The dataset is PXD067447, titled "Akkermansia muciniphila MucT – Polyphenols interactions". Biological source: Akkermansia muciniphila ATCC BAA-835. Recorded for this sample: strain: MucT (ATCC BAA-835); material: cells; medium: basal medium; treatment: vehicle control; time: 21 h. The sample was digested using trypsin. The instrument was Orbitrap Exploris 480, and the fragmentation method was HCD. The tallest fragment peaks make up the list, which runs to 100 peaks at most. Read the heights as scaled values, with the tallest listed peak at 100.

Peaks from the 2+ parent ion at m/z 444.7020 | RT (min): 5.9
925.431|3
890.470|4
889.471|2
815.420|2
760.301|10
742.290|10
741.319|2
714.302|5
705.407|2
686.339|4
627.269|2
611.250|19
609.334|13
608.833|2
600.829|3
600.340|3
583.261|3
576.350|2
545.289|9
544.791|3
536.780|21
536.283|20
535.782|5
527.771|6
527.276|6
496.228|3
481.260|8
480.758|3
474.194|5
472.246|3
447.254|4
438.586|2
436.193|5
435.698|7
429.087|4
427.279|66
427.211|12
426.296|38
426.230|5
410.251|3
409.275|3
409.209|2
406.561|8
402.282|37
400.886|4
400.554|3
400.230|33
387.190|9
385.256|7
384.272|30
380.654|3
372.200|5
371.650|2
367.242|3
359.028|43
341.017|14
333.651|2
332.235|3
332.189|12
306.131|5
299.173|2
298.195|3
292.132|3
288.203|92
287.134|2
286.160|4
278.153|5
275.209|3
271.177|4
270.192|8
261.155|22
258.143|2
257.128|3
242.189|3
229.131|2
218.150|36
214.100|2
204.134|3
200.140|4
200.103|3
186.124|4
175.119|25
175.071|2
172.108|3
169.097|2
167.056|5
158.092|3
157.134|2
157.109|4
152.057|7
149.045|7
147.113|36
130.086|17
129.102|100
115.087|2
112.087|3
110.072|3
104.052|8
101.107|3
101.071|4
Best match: DSDRHMK
Est. probability: 90%
PTMs: none | Elemental formula: C34H57N13O13S | Calculated monoisotopic mass: 887.3919 Da | Intensity explained: 25% | Bonds covered: 6 of 6 | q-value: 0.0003 | Source protein: Tetratricopeptide repeat protein (Amuc_0965, B2UQR2) | Taxon: Akkermansia muciniphila | Residues the ladder does not order: none
Peak assignments: immonium K 101.107 | immonium M 104.052 | immonium H 110.072 | immonium R-NH3 112.087 | y1-H2O 129.102 | y1-NH3 130.086 | y1 147.113 | a2 175.071 | y2 278.153 | y4 2+ 286.160 | b5 2+ 306.131 | b6 2+ 371.650 | y6 2+ 387.190 | parent-H2O 2+ 435.698 | parent-NH3 2+ 436.193 | b4 474.194 | a5 583.261 | b5 611.250 | y5 686.339 | a6 714.302 | b6 742.290